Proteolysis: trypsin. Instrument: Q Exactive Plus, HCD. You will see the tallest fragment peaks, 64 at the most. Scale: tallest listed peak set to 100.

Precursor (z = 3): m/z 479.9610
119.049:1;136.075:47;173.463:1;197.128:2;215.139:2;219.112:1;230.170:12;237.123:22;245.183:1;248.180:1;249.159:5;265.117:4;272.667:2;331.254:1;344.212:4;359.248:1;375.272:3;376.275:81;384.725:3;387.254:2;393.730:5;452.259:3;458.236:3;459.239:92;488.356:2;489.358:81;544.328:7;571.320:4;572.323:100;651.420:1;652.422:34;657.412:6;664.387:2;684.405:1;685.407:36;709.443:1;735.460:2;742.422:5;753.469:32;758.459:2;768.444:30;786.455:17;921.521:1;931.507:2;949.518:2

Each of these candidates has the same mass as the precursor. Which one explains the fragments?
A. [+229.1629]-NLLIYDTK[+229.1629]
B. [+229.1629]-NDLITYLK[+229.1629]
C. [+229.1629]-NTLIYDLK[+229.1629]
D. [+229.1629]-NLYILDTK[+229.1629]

B, [+229.1629]-NDLITYLK[+229.1629]. Matched b and y ions: 2 for A, 11 for B, 5 for C and 2 for D.

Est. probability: 99%
Annotation:
mz,ion
136.075,imm(Y)
197.128,internal IT-H2O
215.139,internal IT
230.170,intact tag
237.123,internal TY-CO
245.183,y2²⁺
265.117,internal TY
344.212,b1
359.248,y1-NH3
376.275,y1
459.239,b2
489.358,y2
544.328,a3
572.323,b3
652.422,y3
657.412,a4
685.407,b4
735.460,y4-H2O
753.469,y4
758.459,a5
768.444,b5-H2O
786.455,b5
921.521,a6
931.507,b6-H2O
949.518,b6